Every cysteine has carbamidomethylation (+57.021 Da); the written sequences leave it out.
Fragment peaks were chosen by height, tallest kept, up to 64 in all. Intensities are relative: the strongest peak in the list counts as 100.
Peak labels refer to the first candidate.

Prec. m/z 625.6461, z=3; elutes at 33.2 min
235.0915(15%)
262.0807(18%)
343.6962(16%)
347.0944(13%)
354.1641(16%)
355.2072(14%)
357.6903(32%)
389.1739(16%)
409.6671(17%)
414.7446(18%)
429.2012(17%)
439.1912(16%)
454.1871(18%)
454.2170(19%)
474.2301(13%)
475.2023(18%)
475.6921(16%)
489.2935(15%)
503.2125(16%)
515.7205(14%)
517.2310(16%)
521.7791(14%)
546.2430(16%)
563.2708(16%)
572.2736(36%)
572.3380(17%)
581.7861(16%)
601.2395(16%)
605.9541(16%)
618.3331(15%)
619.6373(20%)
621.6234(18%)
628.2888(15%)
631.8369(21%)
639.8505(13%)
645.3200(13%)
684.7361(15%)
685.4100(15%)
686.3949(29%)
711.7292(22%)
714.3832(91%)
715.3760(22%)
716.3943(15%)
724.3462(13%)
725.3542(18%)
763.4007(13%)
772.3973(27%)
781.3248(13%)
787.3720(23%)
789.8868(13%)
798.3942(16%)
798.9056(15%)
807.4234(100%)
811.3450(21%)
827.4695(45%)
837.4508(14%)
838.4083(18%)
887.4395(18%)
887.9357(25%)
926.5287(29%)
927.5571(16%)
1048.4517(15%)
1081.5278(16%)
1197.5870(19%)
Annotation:
262.0807: b2
357.6903: y6^2
475.2023: b8^2
515.7205: b9-H2O^2
572.2736: b10-H2O^2
619.6373: precursor-H2O^3
639.8505: y11^2
714.3832: y6
763.4007: y13-NH3^2
798.9056: y14-NH3^2
807.4234: y14^2
827.4695: y7
887.4395: y15^2
887.9357: y15^2 13C
926.5287: y8
1048.4517: b9
Peptide matches:
1. TCAYTNHTVLPEALER | 0.90
Molecular formula: C80H127N23O27S
Monoisotopic mass: 1873.8992 Da
Precursor mass error: +9.2 ppm
Explained intensity: 38%
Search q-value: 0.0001
Measured neutral mass: 1873.916 Da

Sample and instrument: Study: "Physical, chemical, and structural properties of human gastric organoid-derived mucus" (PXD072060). Organisms in this study: Homo sapiens and Sus scrofa domesticus. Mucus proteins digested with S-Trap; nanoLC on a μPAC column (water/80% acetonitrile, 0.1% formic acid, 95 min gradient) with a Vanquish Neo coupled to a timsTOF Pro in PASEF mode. Protease: trypsin. Source instrument: Bruker Daltonics timsTOF series.